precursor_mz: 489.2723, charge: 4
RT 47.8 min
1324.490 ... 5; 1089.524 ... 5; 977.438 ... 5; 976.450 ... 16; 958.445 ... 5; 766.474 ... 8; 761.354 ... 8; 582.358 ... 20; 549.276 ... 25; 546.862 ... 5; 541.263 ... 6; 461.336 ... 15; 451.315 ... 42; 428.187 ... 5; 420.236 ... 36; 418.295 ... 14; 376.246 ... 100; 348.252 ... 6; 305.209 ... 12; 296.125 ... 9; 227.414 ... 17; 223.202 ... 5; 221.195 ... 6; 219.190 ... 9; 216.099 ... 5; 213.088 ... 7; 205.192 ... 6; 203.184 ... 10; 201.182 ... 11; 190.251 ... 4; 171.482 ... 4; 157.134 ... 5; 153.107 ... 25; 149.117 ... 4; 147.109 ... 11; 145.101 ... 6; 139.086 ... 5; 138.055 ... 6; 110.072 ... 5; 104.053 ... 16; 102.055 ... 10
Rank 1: [+304.2054]-DEPDTNLVALMK[+304.2054]
Match confidence: 0.99
Molecular formula: C71[13C]14H144N20[15N]2O27S
Theoretical neutral mass: 1953.0702 Da
Intensity explained: 38%
Measured neutral mass: 1953.060 Da
Residues whose order the peaks leave open: P3-D4, T5-N6, A9-L10
Fragment matches: 451.315 y1 | 420.236 b1 | 549.276 b2 | 582.358 y2 | 976.450 b6 | 104.053 imm M | 305.209 intact tag | 102.055 imm E | 761.354 b4 | 766.474 y4 | 1089.524 b7

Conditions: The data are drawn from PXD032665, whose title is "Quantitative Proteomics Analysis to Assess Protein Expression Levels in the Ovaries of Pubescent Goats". organism=Capra hircus. The sample: strain: Anhui white goat; material: ovary; itraq mix: prepubertal and pubertal ovaries. Enzymatic digestion was performed using trypsin. MS used: Q Exactive HF.